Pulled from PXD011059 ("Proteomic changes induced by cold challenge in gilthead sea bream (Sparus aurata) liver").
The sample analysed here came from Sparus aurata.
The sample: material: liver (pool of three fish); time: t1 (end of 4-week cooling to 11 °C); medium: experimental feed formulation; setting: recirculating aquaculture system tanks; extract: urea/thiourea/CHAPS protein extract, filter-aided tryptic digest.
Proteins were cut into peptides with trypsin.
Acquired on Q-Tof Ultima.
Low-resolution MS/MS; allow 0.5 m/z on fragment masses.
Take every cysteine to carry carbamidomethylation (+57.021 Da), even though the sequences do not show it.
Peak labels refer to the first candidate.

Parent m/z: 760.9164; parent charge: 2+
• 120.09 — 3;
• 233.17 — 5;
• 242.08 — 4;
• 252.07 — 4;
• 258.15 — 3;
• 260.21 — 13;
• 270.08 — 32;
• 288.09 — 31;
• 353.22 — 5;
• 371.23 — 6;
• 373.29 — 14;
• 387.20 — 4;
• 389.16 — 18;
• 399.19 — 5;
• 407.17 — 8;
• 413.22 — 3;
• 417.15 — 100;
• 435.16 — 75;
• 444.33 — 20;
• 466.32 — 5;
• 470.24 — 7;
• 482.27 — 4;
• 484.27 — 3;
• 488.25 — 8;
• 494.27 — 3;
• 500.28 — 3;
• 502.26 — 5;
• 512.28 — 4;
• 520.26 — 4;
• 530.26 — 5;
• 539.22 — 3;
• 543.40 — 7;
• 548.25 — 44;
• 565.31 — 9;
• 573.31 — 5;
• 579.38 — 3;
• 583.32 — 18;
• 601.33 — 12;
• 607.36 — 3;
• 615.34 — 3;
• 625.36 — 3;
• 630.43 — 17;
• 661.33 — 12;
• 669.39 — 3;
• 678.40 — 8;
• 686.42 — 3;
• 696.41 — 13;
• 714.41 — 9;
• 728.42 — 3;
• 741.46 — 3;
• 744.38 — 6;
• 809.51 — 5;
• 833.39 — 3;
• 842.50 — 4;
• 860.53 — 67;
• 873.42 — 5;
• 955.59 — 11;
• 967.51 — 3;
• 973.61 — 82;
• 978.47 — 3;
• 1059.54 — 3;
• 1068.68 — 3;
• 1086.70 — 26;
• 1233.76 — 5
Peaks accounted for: 260.21 = y2, 373.29 = y3, 444.33 = y4, 543.40 = y5, 630.43 = y6, 860.53 = y8, 973.61 = y9, 1086.70 = y10, 1233.76 = y11, 288.09 = b3, 435.16 = b4, 548.25 = b5, 661.33 = b6, 978.47 = b9, 741.46 = y7-H2O, 842.50 = y8-H2O, 955.59 = y9-H2O, 1068.68 = y10-H2O, 270.08 = b3-H2O, 417.15 = b4-H2O, 530.26 = b5-H2O, 744.38 = b7-H2O, 873.42 = b8-H2O, 1059.54 = b10-H2O, 407.17 = a4, 520.26 = a5, 120.09 = F immonium
Leading candidate: [Formyl]-DGSFILTESVAILK
Confidence: highly likely, 85%
Mass error: +3.2 ppm
Explained intensity: 75%
Bond coverage: 9 of 13
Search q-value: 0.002
Protein match: glutathione transferase (gstt1a, A0A671X715)
Residues whose order the peaks leave open: D1-S3, T7-E8, L13-K14